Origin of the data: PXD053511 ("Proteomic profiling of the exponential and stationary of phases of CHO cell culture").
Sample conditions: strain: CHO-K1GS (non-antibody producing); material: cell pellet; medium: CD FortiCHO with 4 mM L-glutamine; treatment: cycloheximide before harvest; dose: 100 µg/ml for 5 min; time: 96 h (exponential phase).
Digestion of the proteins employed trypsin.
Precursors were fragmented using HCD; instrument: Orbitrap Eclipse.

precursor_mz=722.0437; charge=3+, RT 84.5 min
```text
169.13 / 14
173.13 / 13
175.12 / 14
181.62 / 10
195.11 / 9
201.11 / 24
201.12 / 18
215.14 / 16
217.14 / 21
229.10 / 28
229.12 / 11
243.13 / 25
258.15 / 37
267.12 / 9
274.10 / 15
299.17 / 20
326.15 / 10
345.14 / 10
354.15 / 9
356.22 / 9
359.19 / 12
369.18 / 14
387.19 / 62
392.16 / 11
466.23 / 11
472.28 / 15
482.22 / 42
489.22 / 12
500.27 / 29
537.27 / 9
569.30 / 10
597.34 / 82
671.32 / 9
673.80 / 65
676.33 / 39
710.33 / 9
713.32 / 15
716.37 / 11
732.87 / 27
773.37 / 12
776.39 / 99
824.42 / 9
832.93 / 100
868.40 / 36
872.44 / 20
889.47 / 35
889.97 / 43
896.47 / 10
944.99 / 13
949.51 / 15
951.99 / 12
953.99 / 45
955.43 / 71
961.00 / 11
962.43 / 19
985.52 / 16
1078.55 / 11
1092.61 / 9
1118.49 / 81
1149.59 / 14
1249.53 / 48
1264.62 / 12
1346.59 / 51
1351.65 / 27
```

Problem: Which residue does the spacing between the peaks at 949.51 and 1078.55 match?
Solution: The gap equals 129.04 and corresponds to glutamate (E), which has a residue mass of 129.04.

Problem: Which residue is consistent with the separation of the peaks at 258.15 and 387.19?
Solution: Difference 129.04, in line with glutamate (E) (residue mass 129.04).

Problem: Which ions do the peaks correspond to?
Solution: 537.27 y(4)+ | 949.51 y(8)+ | 1078.55 y(9)+ +E | 1149.59 y(10)+ +A | 1264.62 y(11)+ +D | 1351.65 y(12)+ +S | 676.33 y(12)++ | 732.87 y(13)++ +L | 776.39 y(14)++ +S | 832.93 y(15)++ +L | 889.47 y(16)++ +I | 953.99 y(17)++ +E | 258.15 b(3)+ +SGI | 387.19 b(4)+ +E | 500.27 b(5)+ +I | 824.42 y(15)-NH3++ | 944.99 y(17)-H2O++ | 369.18 b(4)-H2O+ | 359.19 a(4)+ | 472.28 a(5)+ | 716.37 precursor-NH3+++ | 274.10 internal SDA | 356.22 internal IEI | 889.97 y(16)++ M+1

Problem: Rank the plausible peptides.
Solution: SGIEILSLSDAENLGKENFK (prob. 99%)

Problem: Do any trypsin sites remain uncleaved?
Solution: 1 left uncut: after K16.

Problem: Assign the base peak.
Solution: Ion: y(15)++. m/z: 832.93. Corresponds to the last 15 residues (LSLSDAENLGKENFK), charge 2+.

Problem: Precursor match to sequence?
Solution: Calculated m/z 722.0426 implies an error of +1.5 ppm.

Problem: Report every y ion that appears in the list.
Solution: y4, y8, y9, y10, y11, y12, y13, y14, y15, y16 and y17.